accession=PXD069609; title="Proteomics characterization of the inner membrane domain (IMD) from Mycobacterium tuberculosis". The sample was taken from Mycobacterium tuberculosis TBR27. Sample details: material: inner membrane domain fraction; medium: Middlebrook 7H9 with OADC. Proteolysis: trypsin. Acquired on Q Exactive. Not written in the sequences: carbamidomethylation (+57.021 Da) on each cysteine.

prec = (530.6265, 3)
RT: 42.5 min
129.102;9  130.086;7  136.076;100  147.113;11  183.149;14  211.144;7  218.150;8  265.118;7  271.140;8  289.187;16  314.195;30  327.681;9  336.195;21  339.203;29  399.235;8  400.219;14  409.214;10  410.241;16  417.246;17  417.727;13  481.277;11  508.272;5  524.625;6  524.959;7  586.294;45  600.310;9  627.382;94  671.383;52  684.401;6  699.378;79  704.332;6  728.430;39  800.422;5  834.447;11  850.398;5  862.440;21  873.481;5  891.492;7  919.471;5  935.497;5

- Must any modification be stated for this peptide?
  Nope.

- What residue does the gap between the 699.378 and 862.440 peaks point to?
  Here the gap is 163.062, a match for tyrosine (Y) with its residue mass of 163.063.

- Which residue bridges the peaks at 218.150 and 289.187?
  The interval measures 71.037 and matches alanine (A), residue mass 71.037.

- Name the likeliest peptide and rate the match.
  VDRTNLYTPLQAAK
P(correct): 99%

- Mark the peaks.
  147.11 = y1 +K; 218.15 = y2 +A; 289.19 = y3 +A; 417.25 = y4 +Q; 627.38 = y6 +PL; 314.20 = y6 2+; 728.43 = y7 +T; 891.49 = y8 +Y; 586.29 = b5; 699.38 = b6 +L; 862.44 = b7 +Y; 129.10 = y1-H2O; 130.09 = y1-NH3; 399.24 = y4-H2O; 400.22 = y4-NH3; 873.48 = y8-H2O; 671.38 = a6; 834.45 = a7; 524.63 = precursor-H2O 3+; 183.15 = int PL-CO; 211.14 = int PL; 265.12 = int YT; 271.14 = int QAA; 339.20 = int PLQ; 410.24 = int PLQA; 481.28 = int PLQAA; 136.08 = imm Y; 524.96 = precursor-H2O 3+ iso1

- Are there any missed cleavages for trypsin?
  1, located after R3.

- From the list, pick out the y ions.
  y1, y2, y3, y4, y6, y7 and y8.

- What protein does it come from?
  Large ribosomal subunit protein uL1 (rplA, P9WHC7), residues 15 to 28.

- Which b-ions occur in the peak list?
  b5, b6 and b7.